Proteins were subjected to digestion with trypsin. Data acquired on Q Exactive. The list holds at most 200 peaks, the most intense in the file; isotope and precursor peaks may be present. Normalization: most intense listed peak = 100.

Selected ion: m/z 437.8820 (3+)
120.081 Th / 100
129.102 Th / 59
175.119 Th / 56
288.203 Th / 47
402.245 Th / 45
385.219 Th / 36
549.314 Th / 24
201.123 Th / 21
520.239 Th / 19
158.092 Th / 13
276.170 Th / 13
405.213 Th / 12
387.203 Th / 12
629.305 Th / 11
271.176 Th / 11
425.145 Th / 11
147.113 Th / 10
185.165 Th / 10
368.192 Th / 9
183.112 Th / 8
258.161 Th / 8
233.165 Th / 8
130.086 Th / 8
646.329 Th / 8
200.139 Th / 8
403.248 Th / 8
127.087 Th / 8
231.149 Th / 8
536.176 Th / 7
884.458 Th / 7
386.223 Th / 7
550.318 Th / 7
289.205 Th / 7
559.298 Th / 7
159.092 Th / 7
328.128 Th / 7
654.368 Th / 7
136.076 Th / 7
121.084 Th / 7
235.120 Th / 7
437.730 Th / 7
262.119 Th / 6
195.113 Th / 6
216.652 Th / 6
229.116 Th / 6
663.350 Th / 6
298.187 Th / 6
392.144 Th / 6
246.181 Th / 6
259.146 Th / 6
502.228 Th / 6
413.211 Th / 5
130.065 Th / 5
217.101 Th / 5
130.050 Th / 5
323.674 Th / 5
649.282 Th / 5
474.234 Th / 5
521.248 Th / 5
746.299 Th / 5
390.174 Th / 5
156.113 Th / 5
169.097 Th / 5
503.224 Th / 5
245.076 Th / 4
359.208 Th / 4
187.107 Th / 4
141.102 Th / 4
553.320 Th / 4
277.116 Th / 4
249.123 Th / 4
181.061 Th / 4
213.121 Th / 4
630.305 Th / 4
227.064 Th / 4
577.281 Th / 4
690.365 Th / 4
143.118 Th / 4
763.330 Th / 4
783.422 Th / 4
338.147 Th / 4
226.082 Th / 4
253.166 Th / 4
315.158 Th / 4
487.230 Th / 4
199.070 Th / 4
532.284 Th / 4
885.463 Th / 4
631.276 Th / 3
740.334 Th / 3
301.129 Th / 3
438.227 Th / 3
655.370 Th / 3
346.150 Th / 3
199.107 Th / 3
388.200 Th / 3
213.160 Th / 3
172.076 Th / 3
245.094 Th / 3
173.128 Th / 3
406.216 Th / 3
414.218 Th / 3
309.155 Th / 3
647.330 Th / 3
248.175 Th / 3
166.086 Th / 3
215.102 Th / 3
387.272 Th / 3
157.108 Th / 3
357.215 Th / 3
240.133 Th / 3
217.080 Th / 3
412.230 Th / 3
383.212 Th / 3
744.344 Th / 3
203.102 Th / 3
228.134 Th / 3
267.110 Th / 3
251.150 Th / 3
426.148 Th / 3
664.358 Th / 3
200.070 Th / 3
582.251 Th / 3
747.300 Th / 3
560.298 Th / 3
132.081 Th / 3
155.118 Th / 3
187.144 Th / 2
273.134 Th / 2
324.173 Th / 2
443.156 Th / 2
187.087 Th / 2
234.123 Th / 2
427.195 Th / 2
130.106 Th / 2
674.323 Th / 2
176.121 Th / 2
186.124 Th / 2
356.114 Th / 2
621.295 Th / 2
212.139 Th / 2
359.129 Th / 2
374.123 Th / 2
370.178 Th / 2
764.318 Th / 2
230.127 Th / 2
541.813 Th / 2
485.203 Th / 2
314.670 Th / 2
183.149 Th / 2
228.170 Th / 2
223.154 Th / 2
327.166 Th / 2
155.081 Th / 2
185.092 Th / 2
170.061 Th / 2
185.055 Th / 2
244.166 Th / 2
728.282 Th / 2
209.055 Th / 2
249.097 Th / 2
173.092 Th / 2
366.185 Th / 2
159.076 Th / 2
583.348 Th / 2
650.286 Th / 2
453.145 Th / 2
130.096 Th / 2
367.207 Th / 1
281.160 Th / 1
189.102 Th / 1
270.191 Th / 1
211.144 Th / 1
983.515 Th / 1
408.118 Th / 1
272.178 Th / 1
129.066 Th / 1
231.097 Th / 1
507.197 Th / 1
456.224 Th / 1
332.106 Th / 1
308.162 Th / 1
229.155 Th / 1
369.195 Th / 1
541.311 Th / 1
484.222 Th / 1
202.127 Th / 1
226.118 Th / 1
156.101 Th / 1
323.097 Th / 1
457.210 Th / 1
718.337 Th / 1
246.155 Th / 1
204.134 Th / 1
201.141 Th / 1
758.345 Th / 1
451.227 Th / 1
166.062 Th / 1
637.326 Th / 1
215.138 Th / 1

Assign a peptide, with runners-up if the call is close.
KFEDENFNLR
Match confidence: 99%

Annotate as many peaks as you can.
120.08 -> imm(F); 175.12 -> y1+; 288.20 -> y2+; 402.25 -> y3+; 385.22 -> y3-NH3+; 549.31 -> y4+; 520.24 -> b4+; 158.09 -> y1-NH3+; 276.17 -> b2+; 405.21 -> b3+; 387.20 -> b3-H2O+; 271.18 -> y2-NH3+; 258.16 -> b2-H2O+; 646.33 -> y5-NH3+; 200.14 -> int. NL-CO; 403.25 -> y3+ isotope; 386.22 -> y3-NH3+ isotope; 550.32 -> y4+ isotope; 289.21 -> y2+ isotope; 121.08 -> imm(F) isotope; 262.12 -> int. NF; 663.35 -> y5+; 392.14 -> int. FED; 259.15 -> b2-NH3+; 502.23 -> b4-H2O+; 649.28 -> b5+; 746.30 -> b6-NH3+; 245.08 -> int. ED; 277.12 -> int. FE; 249.12 -> int. FE-CO; 227.06 -> int. ED-H2O; 763.33 -> b6+; 532.28 -> y4-NH3+; 631.28 -> b5-H2O+; 406.22 -> b3+ isotope; 647.33 -> y5-NH3+ isotope; 248.18 -> a2+; 157.11 -> y1-H2O+; 217.08 -> int. ED-CO; 228.13 -> int. NL; 664.36 -> y5+ isotope; 747.30 -> b6-NH3+ isotope; 234.12 -> int. NF-CO; 176.12 -> y1+ isotope; 650.29 -> b5+ isotope; 270.19 -> y2-H2O+; 272.18 -> y2-NH3+ isotope; 201.14 -> int. NL-CO isotope

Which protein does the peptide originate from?
Peptidyl-prolyl cis-trans isomerase (AA0117_g1299, A0A177DYN7, Alternaria alternata), residues 89 to 98.

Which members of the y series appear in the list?
y1, y2, y3, y4 and y5.

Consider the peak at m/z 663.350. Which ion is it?
The peak at m/z 663.350 belongs to y5+, i.e. the last 5 residues (NFNLR), charge 1+.